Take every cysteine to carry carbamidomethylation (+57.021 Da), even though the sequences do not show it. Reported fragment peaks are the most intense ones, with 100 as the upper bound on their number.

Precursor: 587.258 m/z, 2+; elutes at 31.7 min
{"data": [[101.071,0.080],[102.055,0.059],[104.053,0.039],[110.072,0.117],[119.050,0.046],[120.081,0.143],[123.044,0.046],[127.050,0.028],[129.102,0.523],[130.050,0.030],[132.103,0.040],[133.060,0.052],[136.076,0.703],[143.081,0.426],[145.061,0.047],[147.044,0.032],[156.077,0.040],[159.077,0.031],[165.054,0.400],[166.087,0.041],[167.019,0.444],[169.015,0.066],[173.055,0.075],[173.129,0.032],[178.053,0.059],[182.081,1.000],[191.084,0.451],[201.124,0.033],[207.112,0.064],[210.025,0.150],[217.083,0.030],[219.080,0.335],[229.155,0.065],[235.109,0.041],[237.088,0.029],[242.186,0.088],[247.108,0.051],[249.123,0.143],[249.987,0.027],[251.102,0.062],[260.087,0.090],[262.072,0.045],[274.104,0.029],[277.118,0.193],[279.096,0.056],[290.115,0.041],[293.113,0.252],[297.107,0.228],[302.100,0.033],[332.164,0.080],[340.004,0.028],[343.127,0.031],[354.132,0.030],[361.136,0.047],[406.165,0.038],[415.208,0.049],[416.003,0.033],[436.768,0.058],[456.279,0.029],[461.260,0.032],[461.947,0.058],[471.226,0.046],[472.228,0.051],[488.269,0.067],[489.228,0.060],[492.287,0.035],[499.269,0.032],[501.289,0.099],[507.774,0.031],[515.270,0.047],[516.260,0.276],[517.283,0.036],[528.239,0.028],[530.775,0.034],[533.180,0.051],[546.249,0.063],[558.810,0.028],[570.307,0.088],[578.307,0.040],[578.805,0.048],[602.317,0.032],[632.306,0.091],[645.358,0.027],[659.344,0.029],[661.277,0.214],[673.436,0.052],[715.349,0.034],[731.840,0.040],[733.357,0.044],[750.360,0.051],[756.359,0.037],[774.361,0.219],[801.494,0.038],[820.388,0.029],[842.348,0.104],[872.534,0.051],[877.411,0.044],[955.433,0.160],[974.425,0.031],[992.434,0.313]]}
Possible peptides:
1. SMIKGDTSGDY (prob. 0.99)
Modified residues: none
Chemical formula: C48H76N12O20S
Monoisotopic mass: 1172.5020 Da
Cleavages seen: 8 of 10
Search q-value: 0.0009
Protein: Annexin A5 (ANXA5, P08758)
Protein positions: 298-308
Taxon: Homo sapiens
Observed mass: 1172.501 Da
Order taken from the database: S1-M2, K4-G5
Fragment matches:
104.053: immonium M
136.076: immonium Y
182.081: y1
191.084: a2
219.080: b2
260.087: internal SGD
274.104: internal GDT
279.096: y2-H2O
297.107: y2
332.164: b3
354.132: y3
361.136: internal GDTS
499.269: b5-H2O
517.283: b5
632.306: b6
715.349: b7-H2O
733.357: b7
820.388: b8
842.348: y8
877.411: b9
955.433: y9
974.425: b10-H2O
992.434: b10

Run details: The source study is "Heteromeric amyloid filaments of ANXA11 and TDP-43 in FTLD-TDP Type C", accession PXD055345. Derived from Homo sapiens. Conditions of this sample: material: prefrontal cortex, sarkosyl-insoluble filament extract; clinical group: FTLD-TDP type C; extract: sarkosyl-insoluble, chymotrypsin digest; fraction: 1. Digestion was done with chymotrypsin. Setup: Q Exactive Plus, HCD.